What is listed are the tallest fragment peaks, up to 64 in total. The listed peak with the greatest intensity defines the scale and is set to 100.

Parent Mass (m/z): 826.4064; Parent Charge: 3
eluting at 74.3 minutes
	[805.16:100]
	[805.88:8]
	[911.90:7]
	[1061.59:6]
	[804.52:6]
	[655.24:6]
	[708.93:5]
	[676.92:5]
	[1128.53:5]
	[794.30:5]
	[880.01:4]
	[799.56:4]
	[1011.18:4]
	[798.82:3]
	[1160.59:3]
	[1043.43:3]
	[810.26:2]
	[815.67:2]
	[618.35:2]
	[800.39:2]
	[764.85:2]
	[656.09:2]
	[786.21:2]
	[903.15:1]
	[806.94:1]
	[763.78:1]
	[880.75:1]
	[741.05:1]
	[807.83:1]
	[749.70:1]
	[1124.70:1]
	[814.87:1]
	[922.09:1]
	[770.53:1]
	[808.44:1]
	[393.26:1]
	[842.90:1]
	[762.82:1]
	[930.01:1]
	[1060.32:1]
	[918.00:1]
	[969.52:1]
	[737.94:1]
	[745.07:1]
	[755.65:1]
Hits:
#1 (tmt)-YFDSFGDLSSASAIM(ox)GNAK(tmt), carrying a sodium ion in place of a proton (+21.982 Da) at an undetermined site | uncertain
Observed mass: 2476.197 Da
Ions assigned: 676.92 -> b10-H2O²⁺

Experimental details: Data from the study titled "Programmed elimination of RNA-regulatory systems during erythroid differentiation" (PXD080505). The study covers Homo sapiens and Mus musculus. Sorted reticulocytes lysed in urea, reduced/alkylated, chloroform-methanol precipitated, Trypsin/LysC digested, TMT labeled, pooled, basic pH reversed-phase fractionated (12 fractions), nanoLC on Accucore C18, Orbitrap Lumos/Ascend with FAIMS in SPS-MS3 mode. Sample conditions: material: sorted blood reticulocytes; method: TMT multiplexed, SPS-MS3 with FAIMS; fraction: BPRP fraction 04. Digestion enzyme: trypsin. The method of fragmentation was CID. Expect fragment mass errors of up to 0.5 m/z.